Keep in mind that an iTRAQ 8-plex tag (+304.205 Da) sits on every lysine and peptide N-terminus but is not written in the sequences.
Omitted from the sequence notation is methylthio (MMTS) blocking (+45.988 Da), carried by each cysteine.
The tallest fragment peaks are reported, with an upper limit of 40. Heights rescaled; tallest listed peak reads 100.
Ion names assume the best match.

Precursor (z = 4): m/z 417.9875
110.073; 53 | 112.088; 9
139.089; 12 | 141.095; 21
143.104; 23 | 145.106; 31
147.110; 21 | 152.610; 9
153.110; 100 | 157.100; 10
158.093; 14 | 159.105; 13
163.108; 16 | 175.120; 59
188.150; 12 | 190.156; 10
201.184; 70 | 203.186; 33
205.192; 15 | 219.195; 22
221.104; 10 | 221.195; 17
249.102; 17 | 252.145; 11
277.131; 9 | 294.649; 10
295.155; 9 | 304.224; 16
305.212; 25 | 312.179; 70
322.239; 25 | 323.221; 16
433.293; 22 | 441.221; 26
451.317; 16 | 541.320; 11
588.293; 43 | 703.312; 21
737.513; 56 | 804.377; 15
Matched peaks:
175.120 → y(1)
312.179 → y(2)
441.221 → y(3)
588.293 → y(4)
294.649 → y(4)(2+)
703.312 → y(5)
804.377 → y(6)
737.513 → b(1)
433.293 → b(2)(2+)
541.320 → b(4)(2+)
158.093 → y(1)-17
295.155 → y(2)-17
110.073 → Imm-H
112.088 → Imm-R-17
305.212 → whole tag
Proposed sequence: KQTDFEHR - confident
Chemical formula: C59[13C]14H117N21[15N]2O21; Calculated mass: 1667.9205 Da; Bonds covered: 7 of 7; Observed mass: 1667.921 Da; Order not fixed by the main ion series: none

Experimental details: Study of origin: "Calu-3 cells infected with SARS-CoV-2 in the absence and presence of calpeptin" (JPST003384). The origin of the sample is Homo sapiens. Cell lysate proteins digested and fractionated (apparently cation exchange, CEX fractions); 85 min LC gradient on a TripleTOF 5600. Experimental condition: strain: Calu-3; material: cells. Peptides were produced with trypsin as the protease. Instrument | TripleTOF 5600.